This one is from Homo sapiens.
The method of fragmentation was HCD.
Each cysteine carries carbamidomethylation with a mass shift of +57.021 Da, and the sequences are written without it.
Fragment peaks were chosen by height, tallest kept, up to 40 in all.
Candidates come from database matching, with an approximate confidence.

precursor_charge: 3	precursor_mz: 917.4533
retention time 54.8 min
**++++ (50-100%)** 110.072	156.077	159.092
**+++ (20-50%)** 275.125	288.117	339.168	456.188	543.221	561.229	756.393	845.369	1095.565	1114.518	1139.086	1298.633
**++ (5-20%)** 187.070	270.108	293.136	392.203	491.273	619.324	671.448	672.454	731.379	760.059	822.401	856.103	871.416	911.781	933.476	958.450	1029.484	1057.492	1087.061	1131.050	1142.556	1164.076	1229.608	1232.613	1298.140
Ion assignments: y1 (156.077); y2 (293.136); y3 (392.203); y4 (491.273); y5 (619.324); y6 (756.393); y7 (871.416); y8 (1057.492); y9 (1114.518); y16(2+) (933.476); y19(2+) (1095.565); y20(2+) (1139.086); b2 (187.070); b3 (288.117); b5 (561.229); b22(2+) (1229.608); b23(2+) (1298.140); y2-H2O (275.125); y19-NH3(2+) (1087.061); b3-H2O (270.108); b4-H2O (456.188); b5-H2O (543.221); p-NH3(3+) (911.781); imm H (110.072); imm W (159.092); b23(2+)+i (1298.633)
Peptide call: DATWSPLNHSLLTTVGWDHQVVHH
Confidence: 0.99
Modifications: none
Elemental formula: C124H180N36O36
Theoretical neutral mass: 2749.3361 Da
Bonds covered: 14 of 23
Precursor neutral mass: 2749.338 Da